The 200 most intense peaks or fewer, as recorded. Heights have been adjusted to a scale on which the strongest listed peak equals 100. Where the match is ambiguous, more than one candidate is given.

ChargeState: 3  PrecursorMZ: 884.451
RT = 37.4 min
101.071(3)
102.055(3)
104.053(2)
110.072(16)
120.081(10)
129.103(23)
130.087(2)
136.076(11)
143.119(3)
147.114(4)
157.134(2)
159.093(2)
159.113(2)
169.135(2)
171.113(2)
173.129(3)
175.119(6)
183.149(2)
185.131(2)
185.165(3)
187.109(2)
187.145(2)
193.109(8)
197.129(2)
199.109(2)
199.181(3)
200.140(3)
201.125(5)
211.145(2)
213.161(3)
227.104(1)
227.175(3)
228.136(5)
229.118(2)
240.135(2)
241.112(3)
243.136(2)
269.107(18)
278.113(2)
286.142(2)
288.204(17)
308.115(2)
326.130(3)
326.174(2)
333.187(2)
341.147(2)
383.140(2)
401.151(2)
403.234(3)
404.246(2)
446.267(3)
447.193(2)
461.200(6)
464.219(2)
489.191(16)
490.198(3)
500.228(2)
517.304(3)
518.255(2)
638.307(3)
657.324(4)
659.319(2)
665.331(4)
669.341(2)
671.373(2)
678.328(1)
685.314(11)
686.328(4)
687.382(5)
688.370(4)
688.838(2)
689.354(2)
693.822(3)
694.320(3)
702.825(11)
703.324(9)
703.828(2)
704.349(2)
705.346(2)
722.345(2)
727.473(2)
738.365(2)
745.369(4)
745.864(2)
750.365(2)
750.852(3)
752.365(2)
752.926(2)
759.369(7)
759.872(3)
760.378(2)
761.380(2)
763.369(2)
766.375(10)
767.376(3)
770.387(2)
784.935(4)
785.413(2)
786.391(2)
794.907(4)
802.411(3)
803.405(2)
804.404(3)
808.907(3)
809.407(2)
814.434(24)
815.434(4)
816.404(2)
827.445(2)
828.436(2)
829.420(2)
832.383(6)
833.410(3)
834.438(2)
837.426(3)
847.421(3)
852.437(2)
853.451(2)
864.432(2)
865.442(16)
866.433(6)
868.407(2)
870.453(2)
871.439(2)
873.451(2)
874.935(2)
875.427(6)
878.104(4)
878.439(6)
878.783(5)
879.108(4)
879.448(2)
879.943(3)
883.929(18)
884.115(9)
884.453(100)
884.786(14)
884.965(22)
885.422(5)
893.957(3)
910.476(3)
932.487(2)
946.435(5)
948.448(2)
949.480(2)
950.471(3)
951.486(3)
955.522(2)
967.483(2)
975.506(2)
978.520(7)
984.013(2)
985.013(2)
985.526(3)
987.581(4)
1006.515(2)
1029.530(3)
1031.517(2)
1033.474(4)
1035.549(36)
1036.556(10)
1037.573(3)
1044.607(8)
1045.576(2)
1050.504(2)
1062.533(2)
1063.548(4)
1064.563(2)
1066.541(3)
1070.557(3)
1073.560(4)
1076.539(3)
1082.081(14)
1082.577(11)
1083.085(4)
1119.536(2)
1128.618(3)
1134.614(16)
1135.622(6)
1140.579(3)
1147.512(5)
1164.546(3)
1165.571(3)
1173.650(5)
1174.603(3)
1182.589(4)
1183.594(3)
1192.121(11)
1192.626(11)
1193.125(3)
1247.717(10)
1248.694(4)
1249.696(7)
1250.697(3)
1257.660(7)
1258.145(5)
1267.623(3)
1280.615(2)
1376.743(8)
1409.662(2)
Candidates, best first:
1) HMGYPVFNSNKELVGIVTFDDLR, 99%
Chemical formula: C120H183N31O35S
Share of listed intensity explained: 57%
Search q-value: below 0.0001
Taxon: Methanococcus maripaludis
Stretches of unproven order: P5-V6
Interpreted peaks:
ion	m/z
immonium E	102.055
immonium M	104.053
immonium H	110.072
immonium F	120.081
immonium Y	136.076
int(GI-CO)	143.119
int(PV-CO)	169.135
int(GI)	171.113
int(VT-CO)	173.129
y1	175.119
int(LV-CO)	185.165
int(PV)	197.129
int(VT)	201.125
int(LV)	213.161
int(DL)	229.118
a2	241.112
int(EL)	243.136
b2	269.107
y2	288.204
b3-H2O	308.115
b3	326.130
y3	403.234
a4	461.200
b4	489.191
b4 isotope	490.198
y4	518.255
b11++	638.307
a6	657.324
int(PVFNSN)	659.319
y5	665.331
b6	685.314
b12-H2O++	693.822
b12-H2O++ isotope	694.320
b12++	702.825
b12++ isotope	703.324
b12++ 2nd isotope	703.828
b13-H2O++	750.365
b13-NH3++	750.852
y13++	752.926
b13++	759.369
b13++ isotope	759.872
b13++ 2nd isotope	760.378
y6	766.375
y6 isotope	767.376
b14++	808.907
b14++ isotope	809.407
b7	832.383
b15++	837.426
y7-H2O	847.421
y15++	853.451
y7	865.442
parent+++	884.453
parent+++ isotope	884.786
b16++	893.957
y16++	910.476
b8	946.435
y17-NH3++	975.506
y8	978.520
y17++	984.013
b18-H2O++	985.013
b9	1033.474
y9	1035.549
y9 isotope	1036.556
y19-NH3++	1073.560
y19++	1082.081
y19++ isotope	1082.577
y19++ 2nd isotope	1083.085
y10	1134.614
y10 isotope	1135.622
b10	1147.512
b21++	1182.589
y21++	1192.121
y21++ isotope	1192.626
y21++ 2nd isotope	1193.125
y11	1247.717
y22++	1257.660
y12	1376.743
Likely interfering peptide: SVYNMEGPYPLILGSK, 2+, precursor 884.46. Ions: y1 147.114, b2 187.109, b4 464.219, y7 727.473, y10 1044.607, y11 1173.650

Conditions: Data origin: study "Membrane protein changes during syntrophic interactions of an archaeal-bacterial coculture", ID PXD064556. The study covers Nitratidesulfovibrio vulgaris str. Hildenborough and Methanococcus maripaludis S2. Sample details: treatment: monoculture; material: whole cells; medium: CCMA medium, anaerobic, 37 °C; time: stationary phase. Digestion: trypsin. Instrument: Orbitrap Exploris 480, HCD.